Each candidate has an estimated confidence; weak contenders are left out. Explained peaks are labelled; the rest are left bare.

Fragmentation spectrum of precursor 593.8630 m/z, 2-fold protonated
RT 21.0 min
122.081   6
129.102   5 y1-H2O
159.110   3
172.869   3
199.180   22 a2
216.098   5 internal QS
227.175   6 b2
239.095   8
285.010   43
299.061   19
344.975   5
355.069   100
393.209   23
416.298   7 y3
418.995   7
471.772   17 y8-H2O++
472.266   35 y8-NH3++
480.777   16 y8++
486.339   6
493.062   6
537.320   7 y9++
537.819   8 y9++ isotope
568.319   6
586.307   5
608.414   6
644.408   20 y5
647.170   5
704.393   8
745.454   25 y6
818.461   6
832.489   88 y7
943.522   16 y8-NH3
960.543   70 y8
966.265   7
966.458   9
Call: LLQSTEVLRK (prob. 0.99)
Theoretical neutral mass: 1185.7081 Da
Mass error: +2.8 ppm
Matched intensity: 55%
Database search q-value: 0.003
Protein's organism: Spironucleus salmonicida
Observed mass: 1185.711 Da
Residues the ladder does not order: E6-V7, L8-K10

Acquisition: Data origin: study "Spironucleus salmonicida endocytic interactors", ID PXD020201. Sample from Spironucleus salmonicida. Sample conditions: extract: native anti-HA co-immunoprecipitation eluate. Peptides were generated by digestion with trypsin. Analysis was carried out on Orbitrap Fusion Lumos.